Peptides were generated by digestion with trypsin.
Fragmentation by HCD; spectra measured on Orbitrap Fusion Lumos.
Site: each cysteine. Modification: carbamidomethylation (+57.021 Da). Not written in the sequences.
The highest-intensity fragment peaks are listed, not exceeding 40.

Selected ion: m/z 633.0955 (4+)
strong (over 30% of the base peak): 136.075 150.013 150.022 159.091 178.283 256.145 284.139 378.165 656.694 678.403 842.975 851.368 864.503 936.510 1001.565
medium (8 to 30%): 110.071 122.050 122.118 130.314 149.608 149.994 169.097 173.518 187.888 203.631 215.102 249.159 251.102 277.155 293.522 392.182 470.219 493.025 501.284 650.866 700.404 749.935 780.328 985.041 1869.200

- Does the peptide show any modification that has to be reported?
  Nope.

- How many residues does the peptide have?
  Number of residues: 21.

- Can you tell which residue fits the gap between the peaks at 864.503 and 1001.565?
  It works out to 137.062, which fits histidine (H) (residue mass 137.059).

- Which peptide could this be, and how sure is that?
  VDYIAPWWVVWLHSVPHVGLR (99%)

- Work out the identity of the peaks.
  110.071 is imm. H, 136.075 is imm. Y, 159.091 is imm. W, 169.097 is internal AP, 215.102 is b2, 249.159 is internal YI-CO, 256.145 is internal PW-CO, 277.155 is internal YI, 284.139 is internal PW, 378.165 is b3, 392.182 is internal DYI, 470.219 is internal PWW, 501.284 is y9++, 650.866 is y11++, 656.694 is y16+++, 678.403 is y6, 700.404 is y12++, 749.935 is y13++, 842.975 is y14++, 864.503 is y8, 1001.565 is y9

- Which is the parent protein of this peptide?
  Protein tweety homolog 2 (TTYH2, Q9BSA4), residues 6 to 26.

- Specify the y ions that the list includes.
  y6, y8, y9, y11, y12, y13, y14 and y16.

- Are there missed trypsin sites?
  Missed cleavages: none.